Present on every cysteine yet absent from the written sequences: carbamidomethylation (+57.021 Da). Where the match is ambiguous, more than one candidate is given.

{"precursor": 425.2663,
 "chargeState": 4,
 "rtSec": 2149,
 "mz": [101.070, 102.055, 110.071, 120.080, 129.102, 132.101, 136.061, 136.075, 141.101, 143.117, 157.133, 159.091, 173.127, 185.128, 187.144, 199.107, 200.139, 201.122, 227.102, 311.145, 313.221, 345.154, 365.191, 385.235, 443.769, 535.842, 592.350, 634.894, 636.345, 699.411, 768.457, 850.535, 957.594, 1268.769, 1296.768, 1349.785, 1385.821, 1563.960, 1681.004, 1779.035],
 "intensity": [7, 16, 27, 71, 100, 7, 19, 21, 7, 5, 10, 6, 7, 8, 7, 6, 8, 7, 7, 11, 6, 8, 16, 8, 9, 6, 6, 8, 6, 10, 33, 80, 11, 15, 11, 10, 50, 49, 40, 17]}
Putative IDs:
1. KLAPEFAKRNVKLIA 60%
2. another sequence or form 40%
Observed mass: 1697.036 Da
Fragment annotation: 1385.821 y12 | 313.221 b3 | 185.128 y2-H2O | 102.055 imm E | 120.080 imm F

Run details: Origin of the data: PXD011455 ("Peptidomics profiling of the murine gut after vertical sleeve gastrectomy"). Organism(s): Mus musculus. The study asks whether raised plasma GLP-1 and PYY after bariatric surgery come from changes in gut hormone production. Peptides were profiled in stomach, intestinal regions and pancreas of mice after vertical sleeve gastrectomy or sham surgery. Experimental condition: extract: 80% acetonitrile supernatant, HLB solid phase extraction, reduced and alkylated peptides. The peptides were analyzed without enzymatic digestion. Instrument of acquisition: Q Exactive.